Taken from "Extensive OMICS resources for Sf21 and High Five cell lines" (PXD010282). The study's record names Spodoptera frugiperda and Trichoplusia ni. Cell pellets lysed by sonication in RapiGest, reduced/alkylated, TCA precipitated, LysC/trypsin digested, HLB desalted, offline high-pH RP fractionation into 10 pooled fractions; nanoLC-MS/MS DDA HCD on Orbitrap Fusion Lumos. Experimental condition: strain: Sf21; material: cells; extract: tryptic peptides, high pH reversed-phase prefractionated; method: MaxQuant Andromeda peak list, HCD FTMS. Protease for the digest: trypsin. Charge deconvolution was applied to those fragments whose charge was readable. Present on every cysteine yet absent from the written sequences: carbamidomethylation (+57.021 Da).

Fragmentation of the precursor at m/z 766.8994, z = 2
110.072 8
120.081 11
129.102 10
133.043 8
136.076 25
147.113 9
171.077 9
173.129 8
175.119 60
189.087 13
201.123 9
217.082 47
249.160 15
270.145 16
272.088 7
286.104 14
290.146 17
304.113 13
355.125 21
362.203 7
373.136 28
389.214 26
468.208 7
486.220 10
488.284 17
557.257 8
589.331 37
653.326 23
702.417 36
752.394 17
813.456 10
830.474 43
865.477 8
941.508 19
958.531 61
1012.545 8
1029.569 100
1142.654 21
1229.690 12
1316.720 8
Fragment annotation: y1 +R = 175.119, y2 +D = 290.146, y3 +V = 389.214, y4 +V = 488.284, y5 +T = 589.331, y6 +L = 702.417, y7 +Q = 830.474, y8 +Q = 958.531, y9 +A = 1029.569, y10 +L = 1142.654, y11 +S = 1229.690, y12 +S = 1316.720, b2 +TD = 217.082, b3 +S = 304.113, y8-17 = 941.508, y9-17 = 1012.545, b3-18 = 286.104, b4-18 = 373.136, b5-18 = 486.220, b6-18 = 557.257, a2 = 189.087, int(SL-28) = 173.129, int(SL) = 201.123
Best hit: TDSSLAQQLTVVDR
Estimated probability: 99%
Calculated mass: 1531.7842 Da
Precursor mass error: +0.0 ppm
Backbone bonds with an ion: 12 of 13